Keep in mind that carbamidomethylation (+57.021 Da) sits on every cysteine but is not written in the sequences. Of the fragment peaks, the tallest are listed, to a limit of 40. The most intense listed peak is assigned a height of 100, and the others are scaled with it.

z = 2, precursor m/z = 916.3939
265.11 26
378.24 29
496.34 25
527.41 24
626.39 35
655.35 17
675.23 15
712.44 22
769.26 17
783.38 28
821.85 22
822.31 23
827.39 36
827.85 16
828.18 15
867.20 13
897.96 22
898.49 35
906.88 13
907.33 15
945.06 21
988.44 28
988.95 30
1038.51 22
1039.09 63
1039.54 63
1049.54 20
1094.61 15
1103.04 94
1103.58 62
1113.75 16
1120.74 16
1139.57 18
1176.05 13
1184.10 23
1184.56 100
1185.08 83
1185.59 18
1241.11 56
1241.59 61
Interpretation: (+42.01)-TSEM(+15.99)SVENIASESDFK
Reliability: 0.90
Alternatives: none close
Calculated mass: 1830.7829 Da; Intensity explained: 14%; Backbone bonds with an ion: 5 of 15; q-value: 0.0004; Measured neutral mass: 1830.773 Da; Order not shown by the fragments: T1-V6, N8-I9, S11-E12, S13-K16
Peak identities:
m/z 496.34: y4
m/z 675.23: b6-H2O
m/z 712.44: y6
m/z 783.38: y7
m/z 822.31: b7
m/z 907.33: precursor-H2O²⁺
m/z 1049.54: b9
m/z 1120.74: b10
m/z 1139.57: y10

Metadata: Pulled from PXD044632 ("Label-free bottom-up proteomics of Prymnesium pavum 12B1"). Species: Prymnesium parvum. Recorded for this sample: strain: 12B1; material: lyophilized cell pellet; extract: tryptic peptides (urea/SDS lysate). Digestion: trypsin. Acquisition details: instrument Orbitrap Fusion, fragmentation CID. Fragment masses are of low resolution, good to about 0.5 m/z.